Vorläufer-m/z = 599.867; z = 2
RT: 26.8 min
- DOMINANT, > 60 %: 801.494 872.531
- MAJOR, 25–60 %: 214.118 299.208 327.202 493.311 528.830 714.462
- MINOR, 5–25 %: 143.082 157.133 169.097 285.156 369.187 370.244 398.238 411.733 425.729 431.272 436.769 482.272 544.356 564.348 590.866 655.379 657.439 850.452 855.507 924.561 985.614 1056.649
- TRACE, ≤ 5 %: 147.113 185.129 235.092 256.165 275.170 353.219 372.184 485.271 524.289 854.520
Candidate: AAAIASGLIRQK - very high
Mods: none
Matched intensity: 87%
Backbone bonds with an ion: 11 of 11
Order not fixed by the main ion series: none
Marked peaks: 143.082 is b2, 147.113 is y1, 157.133 is internal AI-CO, 185.129 is internal AI, 214.118 is b3, 256.165 is internal AAI, 275.170 is y2, 299.208 is a4, 327.202 is b4, 370.244 is a5, 398.238 is b5, 431.272 is y3, 436.769 is y8++, 485.271 is b6, 493.311 is y9++, 528.830 is y10++, 544.356 is y4, 564.348 is y11++, 590.866 is precursor-H2O++, 655.379 is b8, 657.439 is y5, 714.462 is y6, 801.494 is y7, 854.520 is y8-H2O, 855.507 is y8-NH3, 872.531 is y8, 924.561 is b10, 985.614 is y9, 1056.649 is y10

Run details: Recorded for this sample: run type: standard. Acquired with HCD fragmentation. Material: synthetic peptides.